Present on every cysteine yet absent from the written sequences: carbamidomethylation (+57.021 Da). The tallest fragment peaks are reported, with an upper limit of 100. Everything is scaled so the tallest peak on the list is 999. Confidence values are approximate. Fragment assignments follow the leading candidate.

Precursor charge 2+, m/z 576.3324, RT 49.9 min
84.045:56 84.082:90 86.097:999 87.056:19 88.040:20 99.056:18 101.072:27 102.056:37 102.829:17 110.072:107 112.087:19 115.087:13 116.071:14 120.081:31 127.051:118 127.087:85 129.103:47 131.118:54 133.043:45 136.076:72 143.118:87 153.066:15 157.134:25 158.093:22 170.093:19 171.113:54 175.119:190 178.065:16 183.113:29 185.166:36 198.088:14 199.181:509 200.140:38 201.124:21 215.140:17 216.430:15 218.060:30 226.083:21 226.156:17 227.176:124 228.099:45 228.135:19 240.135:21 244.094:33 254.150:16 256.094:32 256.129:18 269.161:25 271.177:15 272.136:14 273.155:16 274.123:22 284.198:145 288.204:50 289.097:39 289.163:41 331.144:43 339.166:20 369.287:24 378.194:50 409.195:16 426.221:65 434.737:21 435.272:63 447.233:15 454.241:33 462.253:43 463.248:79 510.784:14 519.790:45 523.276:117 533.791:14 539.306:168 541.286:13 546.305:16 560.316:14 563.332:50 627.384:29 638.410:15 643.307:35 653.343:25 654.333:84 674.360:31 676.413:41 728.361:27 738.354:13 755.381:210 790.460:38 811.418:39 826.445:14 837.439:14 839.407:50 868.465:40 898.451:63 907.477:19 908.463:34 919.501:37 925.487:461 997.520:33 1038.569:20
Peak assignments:
  175.119 y1
  289.163 y2
  426.221 y3
  539.306 y4
  654.333 y5
  755.381 y6
  378.194 y6++
  868.465 y7
  434.737 y7++
  925.487 y8
  463.248 y8++
  1038.569 y9
  519.790 y9++
  227.176 b2
  284.198 b3
  158.093 y1-NH3
  272.136 y2-NH3
  409.195 y3-NH3
  738.354 y6-NH3
  907.477 y8-H2O
  908.463 y8-NH3
  454.241 y8-H2O++
  510.784 y9-H2O++
  199.181 a2
  143.118 int. IG-CO
  171.113 int. IG
  215.140 int. LT
  86.097 Imm-L/I
  87.056 Imm-N
  88.040 Imm-D
  110.072 Imm-H
  112.087 Imm-R-NH3
Possible peptides:
#1 LIGLTDLHNR - 0.35
#2 IIGLTDIHNR - 0.30
#3 IIGLTDLHNR - 0.30

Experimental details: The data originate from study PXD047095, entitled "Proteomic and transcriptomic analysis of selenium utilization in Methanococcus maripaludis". The sample under study is from Methanococcus maripaludis. The study asks which genes and proteins of the methanogenic archaeon Methanococcus maripaludis respond to selenium supply. Five replicate cultures grown with selenite (culture 0) were serially passaged eight times in selenium-free medium (cultures 1 to 8), and the proteome and transcriptome of selenium-adequate and selenium-depleted cells were compared. Selenium sources and putative transporter mutants were further tested with a reporter strain. Recorded for this sample: strain: JJ (DSM 2067); genome: CP026606; material: cells; medium: McSe medium. Cleaved with trypsin. Measured on Q Exactive (HCD).